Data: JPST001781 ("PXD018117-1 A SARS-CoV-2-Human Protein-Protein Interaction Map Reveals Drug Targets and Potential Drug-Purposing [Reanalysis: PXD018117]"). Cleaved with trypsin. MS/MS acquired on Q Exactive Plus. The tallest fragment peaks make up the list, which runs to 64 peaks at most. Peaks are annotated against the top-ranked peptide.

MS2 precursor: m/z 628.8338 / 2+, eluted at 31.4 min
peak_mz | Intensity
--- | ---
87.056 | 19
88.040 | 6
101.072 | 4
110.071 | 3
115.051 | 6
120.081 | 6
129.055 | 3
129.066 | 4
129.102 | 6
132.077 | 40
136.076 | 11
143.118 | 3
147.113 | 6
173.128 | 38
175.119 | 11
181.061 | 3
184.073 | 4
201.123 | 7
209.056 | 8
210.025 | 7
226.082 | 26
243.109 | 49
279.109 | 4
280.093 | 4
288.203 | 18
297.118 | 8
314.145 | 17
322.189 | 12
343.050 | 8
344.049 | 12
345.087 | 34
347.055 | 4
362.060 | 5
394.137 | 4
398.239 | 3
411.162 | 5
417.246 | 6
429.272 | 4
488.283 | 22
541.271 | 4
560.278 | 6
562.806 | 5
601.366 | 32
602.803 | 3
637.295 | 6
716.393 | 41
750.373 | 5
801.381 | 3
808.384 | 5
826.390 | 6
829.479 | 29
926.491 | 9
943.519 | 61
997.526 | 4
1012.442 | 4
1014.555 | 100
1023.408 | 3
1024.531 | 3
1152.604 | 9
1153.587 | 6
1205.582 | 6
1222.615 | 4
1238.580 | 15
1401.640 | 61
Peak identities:
175.119: y1
288.203: y2
417.246: y3
488.283: y4
601.366: y5
716.393: y6
829.479: y7
943.519: y8
1014.555: y9
243.109: b2
314.145: b3
541.271: b5
926.491: y8-NH3
997.526: y9-NH3
562.806: y10-H2O^2+
226.082: b2-NH3
297.118: b3-NH3
411.162: b4-NH3
87.056: a1
88.040: Imm-D
101.072: Imm-Q
Candidate sequences:
#1 NQANLDIAEIR: 98%
Modified residues: none
Formula: C52H89N17O19
Share of listed intensity explained: 55%
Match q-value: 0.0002